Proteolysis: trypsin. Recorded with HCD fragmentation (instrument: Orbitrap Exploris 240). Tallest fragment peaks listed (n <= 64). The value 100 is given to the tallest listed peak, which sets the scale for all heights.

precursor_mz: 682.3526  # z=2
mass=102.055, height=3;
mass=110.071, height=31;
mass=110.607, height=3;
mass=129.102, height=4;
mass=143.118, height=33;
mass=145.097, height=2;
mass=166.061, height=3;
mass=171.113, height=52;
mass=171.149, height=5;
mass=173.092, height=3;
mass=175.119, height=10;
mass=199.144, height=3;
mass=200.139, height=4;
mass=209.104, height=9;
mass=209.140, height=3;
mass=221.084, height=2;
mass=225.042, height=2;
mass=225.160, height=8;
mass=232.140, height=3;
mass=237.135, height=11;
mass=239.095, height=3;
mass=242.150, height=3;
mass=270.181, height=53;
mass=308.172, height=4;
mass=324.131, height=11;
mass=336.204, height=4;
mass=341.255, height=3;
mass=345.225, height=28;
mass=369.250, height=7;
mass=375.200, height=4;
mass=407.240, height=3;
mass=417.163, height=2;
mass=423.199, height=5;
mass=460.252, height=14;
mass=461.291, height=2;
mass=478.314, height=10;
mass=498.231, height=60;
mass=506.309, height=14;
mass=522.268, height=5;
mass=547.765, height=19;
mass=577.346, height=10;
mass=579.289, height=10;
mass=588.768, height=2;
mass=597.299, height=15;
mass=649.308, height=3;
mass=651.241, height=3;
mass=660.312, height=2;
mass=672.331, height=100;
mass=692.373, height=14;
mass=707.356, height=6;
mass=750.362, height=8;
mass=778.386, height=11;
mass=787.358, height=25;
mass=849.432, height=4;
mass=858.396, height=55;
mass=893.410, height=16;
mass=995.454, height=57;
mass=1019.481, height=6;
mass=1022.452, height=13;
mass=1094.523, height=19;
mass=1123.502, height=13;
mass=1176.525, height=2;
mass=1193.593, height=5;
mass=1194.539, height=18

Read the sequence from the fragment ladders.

Precursor at m/z 682.3526 and 2+, hence neutral mass 1362.691 Da.

y-ion ladder, read starting at the C-terminus, from H2O plus a proton (19.018):
y1 175.119: +156.101 = R
y2 232.140: +57.021 = G
y3 345.225: +113.085 = L/I
y4 460.252: +115.027 = D
y6 672.331: +212.079 = a gap that may be D + P (this step gives no order)
y7 787.358: +115.027 = D
y8 858.396: +71.038 = A
y9 995.454: +137.058 = H
y10 1094.523: +99.069 = V
y11 1193.593: +99.070 = V
Going from the last y ion to the whole peptide (MH+): 170.10 = a gap that may be A + V, or G + L/I (this step gives no order)

For the b series, read from the N-terminus and start from a proton (1.007):
b2 171.113: +170.106 = a gap that may be A + V, or G + L/I (this step gives no order)
b3 270.181: +99.068 = V
b4 369.250: +99.069 = V
b5 506.309: +137.059 = H
b6 577.346: +71.037 = A
b7 692.373: +115.027 = D
b 1019.481: +327.108 = a stretch of undetermined residues
Taking water and the last b ion from MH+ leaves 326.21 = a stretch of undetermined residues

These steps get as far as <gap 170.106>VVHAD<gap 212.079>DLGR, leaving the gaps open. Read L as L or I.

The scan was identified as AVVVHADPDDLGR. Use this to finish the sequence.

AV weighs 170.106, for the gap of 170.106.
PD weighs 212.080, for the gap of 212.079.
Total: 1362.689 Da calculated, 1362.691 Da from the precursor.

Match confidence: 99%
Ions assigned: 110.07 = H immonium | 143.12 = a2+ | 171.11 = b2+ | 171.15 = VV-CO internal | 175.12 = y1+ | 199.14 = VV internal | 209.10 = HA internal | 209.14 = VH-CO internal | 232.14 = y2+ | 237.14 = VH internal | 270.18 = b3+ | 308.17 = VHA internal | 324.13 = HAD internal | 336.20 = VVH internal | 341.26 = a4+ | 345.23 = y3+ | 369.25 = b4+ | 407.24 = VVHA internal | 423.20 = VHAD internal | 460.25 = y4+ | 478.31 = a5+ | 498.23 = y9++ | 506.31 = b5+ | 547.77 = y10++ | 577.35 = b6+ | 597.30 = y11++ | 672.33 = y6+ | 692.37 = b7+ | 787.36 = y7+ | 858.40 = y8+ | 995.45 = y9+ | 1019.48 = b10+ | 1094.52 = y10+ | 1193.59 = y11+